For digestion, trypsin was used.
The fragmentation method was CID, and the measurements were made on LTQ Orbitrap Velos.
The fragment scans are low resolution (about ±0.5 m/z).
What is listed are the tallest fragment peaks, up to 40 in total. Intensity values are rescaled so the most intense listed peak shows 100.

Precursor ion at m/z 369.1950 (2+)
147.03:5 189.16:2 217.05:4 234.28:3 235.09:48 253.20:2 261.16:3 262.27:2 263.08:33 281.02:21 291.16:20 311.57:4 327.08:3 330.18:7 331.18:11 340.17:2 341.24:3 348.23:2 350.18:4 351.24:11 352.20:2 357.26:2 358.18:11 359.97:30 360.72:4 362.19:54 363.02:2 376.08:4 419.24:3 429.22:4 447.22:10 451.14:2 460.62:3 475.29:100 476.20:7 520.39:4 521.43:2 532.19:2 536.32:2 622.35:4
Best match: N[Deamidated]FLAGSK - 99%
Calculated mass: 736.3756 Da
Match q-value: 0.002
Annotation: y5 at 475.29; y4 at 362.19; a2 at 235.09; b2 at 263.08; parent-H2O++ at 359.97; y3 at 291.16; b3-H2O at 358.18; b4 at 447.22; y1 at 147.03; y6 at 622.35; y2-NH3 at 217.05; b4-H2O at 429.22; b3 at 376.08; y2 at 234.28; a4 at 419.24; y4 isotope at 363.02; a3 at 348.23